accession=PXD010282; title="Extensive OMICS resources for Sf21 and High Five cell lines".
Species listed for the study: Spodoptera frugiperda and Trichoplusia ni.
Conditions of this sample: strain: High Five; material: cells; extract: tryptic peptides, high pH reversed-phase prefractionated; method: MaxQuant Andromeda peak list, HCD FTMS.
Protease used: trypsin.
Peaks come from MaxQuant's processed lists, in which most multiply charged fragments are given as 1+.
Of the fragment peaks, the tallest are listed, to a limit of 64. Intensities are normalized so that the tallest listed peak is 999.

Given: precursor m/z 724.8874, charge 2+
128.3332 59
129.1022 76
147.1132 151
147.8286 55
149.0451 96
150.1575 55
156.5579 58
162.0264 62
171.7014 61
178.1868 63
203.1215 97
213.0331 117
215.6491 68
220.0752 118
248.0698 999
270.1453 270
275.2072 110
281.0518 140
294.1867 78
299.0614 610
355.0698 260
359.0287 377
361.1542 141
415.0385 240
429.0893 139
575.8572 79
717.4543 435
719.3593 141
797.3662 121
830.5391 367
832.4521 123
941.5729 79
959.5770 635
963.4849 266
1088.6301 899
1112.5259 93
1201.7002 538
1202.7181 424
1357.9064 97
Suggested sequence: SC(+57.02)LEELLDTIKK
Estimated confidence: 0.99
Elemental formula: C62H109N15O22S
Monoisotopic mass: 1447.7592 Da
Error: +0.7 ppm
Matched intensity: 52%
Backbone bonds with an ion: 7 of 11
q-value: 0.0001
Protein match: Uncharacterized protein LOC113500911 (LOC113500911, A0A7E5WAG9)
Location: 674-685
Protein's organism: Trichoplusia ni
Explained peaks:
  147.1132 y1
  275.2072 y2
  717.4543 y6
  830.5391 y7
  959.5770 y8
  1088.6301 y9
  1201.7002 y10
  248.0698 b2
  361.1542 b3
  129.1022 y1-H2O
  941.5729 y8-H2O
  220.0752 a2